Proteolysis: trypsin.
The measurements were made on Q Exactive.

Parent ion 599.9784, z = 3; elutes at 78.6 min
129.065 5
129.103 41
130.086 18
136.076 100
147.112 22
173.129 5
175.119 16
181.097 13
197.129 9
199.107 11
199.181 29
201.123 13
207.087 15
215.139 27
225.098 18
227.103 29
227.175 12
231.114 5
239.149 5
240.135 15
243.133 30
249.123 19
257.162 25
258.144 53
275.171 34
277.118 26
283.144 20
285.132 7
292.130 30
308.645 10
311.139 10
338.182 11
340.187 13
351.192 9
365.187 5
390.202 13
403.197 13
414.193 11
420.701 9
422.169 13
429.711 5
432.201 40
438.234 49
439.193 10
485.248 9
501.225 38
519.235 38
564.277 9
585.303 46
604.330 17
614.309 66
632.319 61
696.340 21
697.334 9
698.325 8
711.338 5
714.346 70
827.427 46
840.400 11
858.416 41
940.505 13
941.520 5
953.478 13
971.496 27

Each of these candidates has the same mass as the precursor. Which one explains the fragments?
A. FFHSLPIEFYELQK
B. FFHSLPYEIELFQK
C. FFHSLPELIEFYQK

C

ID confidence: confident
Labelled peaks:
m/z 147.112: y1+
m/z 275.171: y2+
m/z 438.234: y3+
m/z 585.303: y4+
m/z 714.346: y5+
m/z 827.427: y6+
m/z 940.505: y7+
m/z 432.201: b3+
m/z 519.235: b4+
m/z 632.319: b5+
m/z 365.187: b6++
m/z 858.416: b7+
m/z 429.711: b7++
m/z 971.496: b8+
m/z 129.103: y1-H2O+
m/z 130.086: y1-NH3+
m/z 257.162: y2-H2O+
m/z 258.144: y2-NH3+
m/z 696.340: y5-H2O+
m/z 414.193: b3-H2O+
m/z 501.225: b4-H2O+
m/z 614.309: b5-H2O+
m/z 840.400: b7-H2O+
m/z 420.701: b7-H2O++
m/z 953.478: b8-H2O+
m/z 173.129: int. SL-CO
m/z 199.107: int. PE-CO
m/z 199.181: int. LI-CO
m/z 201.123: int. SL
m/z 207.087: int. HS-H2O
m/z 215.139: int. EL-CO
m/z 225.098: int. HS
m/z 227.103: int. PE
m/z 227.175: int. LI
m/z 243.133: int. EL
m/z 249.123: int. EF-CO
m/z 277.118: int. EF
m/z 283.144: int. FY-CO
m/z 285.132: int. FH
m/z 292.130: int. YQ
m/z 311.139: int. FY
m/z 338.182: int. HSL
m/z 340.187: int. LPE
m/z 390.202: int. IEF
m/z 485.248: int. FHSL
m/z 136.076: imm. Y